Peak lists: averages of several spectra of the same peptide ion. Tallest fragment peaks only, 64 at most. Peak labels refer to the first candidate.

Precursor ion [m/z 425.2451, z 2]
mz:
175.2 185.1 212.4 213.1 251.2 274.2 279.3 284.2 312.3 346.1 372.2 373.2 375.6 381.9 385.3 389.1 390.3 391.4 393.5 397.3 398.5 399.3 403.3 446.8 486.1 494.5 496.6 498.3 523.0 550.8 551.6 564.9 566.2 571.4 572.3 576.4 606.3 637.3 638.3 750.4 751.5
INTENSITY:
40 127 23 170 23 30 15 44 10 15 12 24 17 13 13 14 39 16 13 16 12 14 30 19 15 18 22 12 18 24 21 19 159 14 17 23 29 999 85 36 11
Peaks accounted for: 175.2 = y1, 274.2 = y2, 403.3 = y3, 566.2 = y4, 637.3 = y5, 750.4 = y6, 213.1 = b2, 284.2 = b3, 576.4 = b5, 185.1 = a2, 638.3 = y5 iso1, 751.5 = y6 iso1
Candidates, best first:
#1 VLAYEVR (50%)
#2 VIAYEVR (50%)

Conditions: Origin (species): Escherichia coli. Tandem mass spectra were obtained by CID. Fragment tolerance: 0.5 m/z.